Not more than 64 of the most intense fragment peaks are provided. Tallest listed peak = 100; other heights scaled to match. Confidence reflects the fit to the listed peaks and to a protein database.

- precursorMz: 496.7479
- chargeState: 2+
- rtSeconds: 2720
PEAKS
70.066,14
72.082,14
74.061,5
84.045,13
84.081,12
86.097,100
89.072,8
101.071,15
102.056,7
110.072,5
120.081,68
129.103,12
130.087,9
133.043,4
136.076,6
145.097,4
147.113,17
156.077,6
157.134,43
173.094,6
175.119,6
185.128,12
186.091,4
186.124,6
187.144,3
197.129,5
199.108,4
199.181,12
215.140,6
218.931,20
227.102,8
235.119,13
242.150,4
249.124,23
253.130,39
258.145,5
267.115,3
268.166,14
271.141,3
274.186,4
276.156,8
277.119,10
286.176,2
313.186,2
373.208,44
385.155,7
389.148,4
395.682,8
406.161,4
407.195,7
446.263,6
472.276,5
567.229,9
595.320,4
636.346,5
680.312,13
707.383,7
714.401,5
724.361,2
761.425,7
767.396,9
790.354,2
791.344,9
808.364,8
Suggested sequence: ALQLC(+57.02)MEK
P(correct): 99%
Other contenders: none
Mods: carbamidomethylation on C5
Chemical formula: C41H73N11O13S2
Error: -1.8 ppm
Share of listed intensity explained: 42%
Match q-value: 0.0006
From protein: T-complex protein 1 subunit eta (CCT7, Q9VHL2)
Taxon: Drosophila melanogaster
What each peak is:
147.11,y1
276.16,y2
407.20,y3
567.23,y4
680.31,y5
808.36,y6
185.13,b2
313.19,b3
129.10,y1-18
130.09,y1-17
258.15,y2-18
790.35,y6-18
791.34,y6-17
395.68,y6-18^2+
157.13,a2
84.05,immonium E-18
84.08,immonium K-17
86.10,immonium L/I
101.07,immonium Q
102.06,immonium E
133.04,immonium C(cam)

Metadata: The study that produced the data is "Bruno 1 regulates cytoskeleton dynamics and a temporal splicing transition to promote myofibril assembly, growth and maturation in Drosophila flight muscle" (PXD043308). Source species: Drosophila melanogaster. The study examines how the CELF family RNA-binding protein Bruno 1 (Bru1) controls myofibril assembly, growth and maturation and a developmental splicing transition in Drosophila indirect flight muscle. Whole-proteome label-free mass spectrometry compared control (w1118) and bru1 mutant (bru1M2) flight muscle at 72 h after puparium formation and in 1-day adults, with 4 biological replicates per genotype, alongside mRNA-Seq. Sample conditions: material: flight muscle. The digestion used trypsin. Instrument and fragmentation method: Q Exactive HF, HCD.